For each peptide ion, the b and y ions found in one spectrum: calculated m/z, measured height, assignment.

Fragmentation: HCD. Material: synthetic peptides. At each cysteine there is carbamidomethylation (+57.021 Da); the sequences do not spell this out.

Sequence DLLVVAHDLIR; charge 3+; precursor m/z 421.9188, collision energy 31
175.119 30 y1
229.118 56 b2
288.203 5 y2
327.190 99 y5²⁺
342.202 9 b3
362.709 49 y6²⁺
401.287 27 y3
412.243 58 y7²⁺
461.777 86 y8²⁺
516.314 38 y4
518.319 82 y9²⁺
574.861 3 y10²⁺
653.373 53 y5
724.410 100 y6
748.435 9 b7
823.478 56 y7

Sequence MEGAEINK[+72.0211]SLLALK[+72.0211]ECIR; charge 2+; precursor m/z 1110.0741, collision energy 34
175.119 100 y1
261.090 23 b2
318.112 51 b3
518.192 44 b5

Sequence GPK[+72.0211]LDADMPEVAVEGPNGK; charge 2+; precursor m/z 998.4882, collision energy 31
147.113 18 y1
204.134 1 y2
318.177 4 y3
355.198 84 b3
415.230 12 y4
468.282 12 b4
472.251 30 y5
499.237 2 b9²⁺
583.309 20 b5
601.294 24 y6
654.346 3 b6
700.362 7 y7
707.338 4 y14²⁺
769.373 1 b7
771.400 22 y8
839.903 1 b16²⁺
900.413 2 b8
999.511 100 y10
1096.563 9 y11

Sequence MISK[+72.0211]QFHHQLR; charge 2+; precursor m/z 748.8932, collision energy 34
175.119 39 y1
245.132 25 b2
288.203 18 y2
332.164 6 b3
345.693 4 y5²⁺
416.262 36 y3
483.257 5 y7²⁺
532.280 5 b4
541.266 3 b8²⁺
553.320 83 y4
583.315 14 y8²⁺
626.831 58 y9²⁺
660.339 6 b5
683.373 19 y10²⁺
690.379 65 y5
807.407 4 b6
837.448 65 y6
944.466 11 b7
965.506 67 y7
1081.525 8 b8
1165.623 18 y8
1209.583 8 b9
1252.655 100 y9
1322.667 4 b10
1365.739 6 y10

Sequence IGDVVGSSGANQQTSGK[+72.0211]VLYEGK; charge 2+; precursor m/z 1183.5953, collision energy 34
147.113 48 y1
204.134 46 y2
286.140 89 b3
333.177 47 y3
385.208 60 b4
496.240 100 y4
609.324 81 y5
708.393 39 y6
1153.610 66 y10

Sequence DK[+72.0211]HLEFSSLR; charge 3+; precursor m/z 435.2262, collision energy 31
144.605 1 y2²⁺
175.119 38 y1
188.121 1 y3²⁺
227.108 4 b3²⁺
231.637 6 y4²⁺
283.650 7 b4²⁺
288.203 17 y2
316.150 5 b2
348.172 18 b5²⁺
375.235 57 y3
421.706 1 b6²⁺
426.235 8 y7²⁺
453.209 49 b3
462.267 100 y4
494.764 3 y8²⁺
566.293 22 b4
594.822 4 y9²⁺
609.336 58 y5
695.336 40 b5
738.378 12 y6
842.404 3 b6
851.462 5 y7
929.436 1 b7
988.521 1 y8

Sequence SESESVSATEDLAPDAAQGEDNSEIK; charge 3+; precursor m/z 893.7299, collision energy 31
147.113 42 y1
217.082 36 b2
260.197 24 y2
304.114 26 b3
389.239 6 y3
433.157 15 b4
446.206 7 y8²⁺
476.271 5 y4
510.236 3 y9²⁺
520.189 5 b5
545.754 2 y10²⁺
581.273 8 y11²⁺
590.314 24 y5
687.313 100 y13²⁺
705.341 39 y6
722.831 18 y14²⁺
777.326 12 b8
779.373 7 y15²⁺
834.384 11 y7
878.374 2 b9
891.405 84 y8
1019.464 38 y9
1090.501 21 y10
1122.443 5 b11
1161.538 14 y11
1235.527 6 b12
1276.565 11 y12
1373.618 62 y13
1444.655 5 y14
1660.718 3 b17

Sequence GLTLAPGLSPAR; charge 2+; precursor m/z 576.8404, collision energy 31
171.113 6 b2
175.119 9 y1
246.156 1 y2
272.160 21 b3
349.203 12 y7²⁺
385.245 6 b4
430.241 6 y4
456.282 3 b5
491.788 1 y10²⁺
543.325 1 y5
548.330 1 y11²⁺
600.346 6 y6
697.399 100 y7
768.436 17 y8
810.472 1 b9
881.520 5 y9
978.562 1 b11
982.568 2 y10

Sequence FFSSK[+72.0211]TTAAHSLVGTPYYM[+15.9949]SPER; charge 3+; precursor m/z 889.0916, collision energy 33
175.119 100 y1
295.144 54 b2
382.176 20 b3
488.246 23 y4
529.734 38 y8²⁺
635.282 28 y5
798.345 42 y6
1058.461 88 y8
1216.530 58 y10
1315.599 28 y11
1350.669 83 b12
1428.683 25 y12
1449.737 27 b13

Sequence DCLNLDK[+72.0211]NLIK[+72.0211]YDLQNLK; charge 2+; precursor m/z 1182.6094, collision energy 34
147.113 17 y1
260.197 12 y2
374.240 46 y3
502.298 29 y4
615.382 49 y5
730.409 56 y6
893.473 70 y7
1093.589 100 y8
1206.673 54 y9
1319.757 17 y10
1433.800 31 y11
1633.916 11 y12
1748.943 13 y13

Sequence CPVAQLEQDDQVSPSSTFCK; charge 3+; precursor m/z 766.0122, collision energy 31
147.113 20 y1
307.143 17 y2
357.159 35 b3
413.692 25 y7²⁺
428.196 17 b4
454.212 15 y3
457.208 11 y8²⁺
555.260 9 y4
556.255 26 b5
628.285 5 y11²⁺
642.292 17 y5
669.339 35 b6
729.324 20 y6
798.381 30 b7
826.376 81 y7
913.408 100 y8
926.440 11 b8
1012.477 20 y9
1041.467 3 b9
1068.499 1 y19²⁺
1140.535 4 y10
1156.494 15 b10
1255.562 9 y11
1284.552 12 b11
1370.589 1 y12
1383.621 3 b12
1498.648 2 y13

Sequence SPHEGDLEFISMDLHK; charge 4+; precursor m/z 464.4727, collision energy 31
147.113 39 y1
185.092 10 b2
284.172 15 y2
312.125 19 b6²⁺
322.151 16 b3
330.841 9 y8³⁺
365.681 17 y6²⁺
368.667 6 b7²⁺
397.256 20 y3
422.223 23 y7²⁺
433.188 10 b8²⁺
451.194 3 b4
495.758 4 y8²⁺
506.722 2 b9²⁺
508.215 5 b5
512.283 35 y4
560.279 3 y9²⁺
623.242 15 b6
643.323 23 y5
730.355 100 y6
736.326 31 b7
843.439 26 y7
865.369 10 b8
990.508 3 y8
1012.437 11 b9